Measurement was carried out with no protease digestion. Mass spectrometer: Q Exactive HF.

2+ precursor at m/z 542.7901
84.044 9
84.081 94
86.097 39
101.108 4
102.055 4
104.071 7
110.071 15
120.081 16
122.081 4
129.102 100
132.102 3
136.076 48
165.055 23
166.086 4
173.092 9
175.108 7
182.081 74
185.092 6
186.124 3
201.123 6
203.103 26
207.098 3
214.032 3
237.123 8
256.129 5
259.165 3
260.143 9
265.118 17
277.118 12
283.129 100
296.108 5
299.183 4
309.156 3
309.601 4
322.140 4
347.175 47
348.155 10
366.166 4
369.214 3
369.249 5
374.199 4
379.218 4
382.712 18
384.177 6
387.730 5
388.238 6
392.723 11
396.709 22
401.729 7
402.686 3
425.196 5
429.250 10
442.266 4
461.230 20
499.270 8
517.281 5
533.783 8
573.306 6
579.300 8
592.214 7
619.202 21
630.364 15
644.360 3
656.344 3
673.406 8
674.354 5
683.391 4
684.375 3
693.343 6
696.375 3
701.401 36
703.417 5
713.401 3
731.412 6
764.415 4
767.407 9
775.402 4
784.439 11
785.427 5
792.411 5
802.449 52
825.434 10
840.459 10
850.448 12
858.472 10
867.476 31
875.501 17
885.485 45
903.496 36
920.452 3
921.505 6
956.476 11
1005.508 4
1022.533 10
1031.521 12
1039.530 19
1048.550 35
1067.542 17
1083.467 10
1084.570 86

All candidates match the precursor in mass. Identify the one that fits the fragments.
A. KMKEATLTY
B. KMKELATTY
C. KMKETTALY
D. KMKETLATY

Option: B; peptide: KMKELATTY.

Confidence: high, 99%
Peak labels:
* 182.08 = y1
* 283.13 = y2
* 384.18 = y3
* 825.43 = y7
* 956.48 = y8
* 260.14 = b2
* 388.24 = b3
* 517.28 = b4
* 630.36 = b5
* 701.40 = b6
* 802.45 = b7
* 401.73 = b7 2+
* 903.50 = b8
* 265.12 = y2-H2O
* 366.17 = y3-H2O
* 499.27 = b4-H2O
* 683.39 = b6-H2O
* 684.38 = b6-NH3
* 784.44 = b7-H2O
* 785.43 = b7-NH3
* 392.72 = b7-H2O 2+
* 885.49 = b8-H2O
* 101.11 = a1
* 673.41 = a6
* 875.50 = a8
* 533.78 = parent-H2O 2+
* 1084.57 = parent
* 442.27 = internal KELA
* 84.04 = immonium E-H2O
* 84.08 = immonium K-NH3
* 86.10 = immonium L/I
* 102.06 = immonium E
* 136.08 = immonium Y